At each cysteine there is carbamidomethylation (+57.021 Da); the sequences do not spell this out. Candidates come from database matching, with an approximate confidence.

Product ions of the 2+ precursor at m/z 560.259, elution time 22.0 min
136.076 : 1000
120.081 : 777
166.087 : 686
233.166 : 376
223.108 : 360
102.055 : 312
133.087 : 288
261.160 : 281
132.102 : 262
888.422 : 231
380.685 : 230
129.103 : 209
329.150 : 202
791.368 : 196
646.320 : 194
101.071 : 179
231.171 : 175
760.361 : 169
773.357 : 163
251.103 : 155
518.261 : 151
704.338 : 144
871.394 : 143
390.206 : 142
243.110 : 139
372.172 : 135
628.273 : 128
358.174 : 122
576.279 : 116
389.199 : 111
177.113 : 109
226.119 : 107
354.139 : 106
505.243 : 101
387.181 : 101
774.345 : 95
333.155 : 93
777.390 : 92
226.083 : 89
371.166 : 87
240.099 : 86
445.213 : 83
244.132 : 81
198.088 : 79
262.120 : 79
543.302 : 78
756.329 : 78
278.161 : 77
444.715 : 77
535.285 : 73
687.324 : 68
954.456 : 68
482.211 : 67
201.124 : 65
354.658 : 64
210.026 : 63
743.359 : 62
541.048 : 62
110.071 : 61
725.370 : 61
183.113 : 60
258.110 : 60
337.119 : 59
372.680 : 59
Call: DKNFAQSYF
Confidence: secure, 99%
Also possible: -
Elemental formula: C52H70N12O16
Calculated mass: 1118.5033 Da
Matched intensity: 40%
Bond coverage: 7 of 8
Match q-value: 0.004
Source protein: Spermatogenesis-associated protein 32 (SPATA32, Q96LK8)
Taxon: Homo sapiens
Termini: one end was not made by the enzyme
Order not shown by the fragments: D1-K2
Peak assignments:
136.076 : 1000 Imm-Y
120.081 : 777 Imm-F
166.087 : 686 y1+
233.166 : 376 unassigned
223.108 : 360 unassigned
102.055 : 312 unassigned
133.087 : 288 unassigned
261.160 : 281 unassigned
132.102 : 262 unassigned
888.422 : 231 unassigned
380.685 : 230 unassigned
129.103 : 209 unassigned
329.150 : 202 y2+
791.368 : 196 b7+
646.320 : 194 unassigned
101.071 : 179 Imm-Q
231.171 : 175 unassigned
760.361 : 169 unassigned
773.357 : 163 b7-H2O+
251.103 : 155 unassigned
518.261 : 151 unassigned
704.338 : 144 b6+
871.394 : 143 unassigned
390.206 : 142 unassigned
243.110 : 139 unassigned
372.172 : 135 unassigned
628.273 : 128 unassigned
358.174 : 122 b3+
576.279 : 116 b5+
389.199 : 111 unassigned
177.113 : 109 unassigned
226.119 : 107 b2-H2O+
354.139 : 106 unassigned
505.243 : 101 b4+
387.181 : 101 b7-H2O++
774.345 : 95 b7-NH3+
333.155 : 93 int. NFA
777.390 : 92 unassigned
226.083 : 89 unassigned
371.166 : 87 unassigned
240.099 : 86 unassigned
445.213 : 83 unassigned
244.132 : 81 b2+
198.088 : 79 unassigned
262.120 : 79 unassigned
543.302 : 78 unassigned
756.329 : 78 unassigned
278.161 : 77 unassigned
444.715 : 77 unassigned
535.285 : 73 unassigned
687.324 : 68 unassigned
954.456 : 68 unassigned
482.211 : 67 unassigned
201.124 : 65 unassigned
354.658 : 64 unassigned
210.026 : 63 unassigned
743.359 : 62 unassigned
541.048 : 62 unassigned
110.071 : 61 unassigned
725.370 : 61 unassigned
183.113 : 60 unassigned
258.110 : 60 unassigned
337.119 : 59 unassigned
372.680 : 59 unassigned

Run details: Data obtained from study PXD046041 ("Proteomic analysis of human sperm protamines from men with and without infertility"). The material is from Homo sapiens. Sample conditions: material: sperm; extract: acid-extracted protamines, gel bands of protamine 1 and 2. Proteins were subjected to digestion with chymotrypsin. The instrument was Orbitrap Fusion Lumos.